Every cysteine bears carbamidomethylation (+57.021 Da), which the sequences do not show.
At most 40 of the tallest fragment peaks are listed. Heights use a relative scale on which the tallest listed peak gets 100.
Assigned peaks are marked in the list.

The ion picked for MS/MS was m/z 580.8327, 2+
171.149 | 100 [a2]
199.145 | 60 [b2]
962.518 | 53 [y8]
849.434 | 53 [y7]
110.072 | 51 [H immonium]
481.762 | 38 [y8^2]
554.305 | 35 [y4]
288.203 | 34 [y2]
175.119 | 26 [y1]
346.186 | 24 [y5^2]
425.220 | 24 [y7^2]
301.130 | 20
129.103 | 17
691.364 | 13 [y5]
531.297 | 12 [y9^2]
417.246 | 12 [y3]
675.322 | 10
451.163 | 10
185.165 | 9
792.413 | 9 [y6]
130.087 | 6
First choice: VVLGTHHELR
Estimated confidence: near certain, 99%
PTMs: none
Elemental formula: C51H85N17O14
Calculated monoisotopic mass: 1159.6462 Da
Error: +4.0 ppm
Bond coverage: 9 of 9
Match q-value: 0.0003
From protein: Plasminogen (PLG, P80010)
Residues: 163-172
Taxon: Equus caballus
Neutral mass: 1159.651 Da
Residues whose order the peaks leave open: none

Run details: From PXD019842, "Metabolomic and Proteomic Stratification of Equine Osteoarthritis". This sample is of Equus caballus origin. Sample details: material: synovial fluid; extract: ProteoMiner depleted. Digest: trypsin. Instrument used: Q Exactive.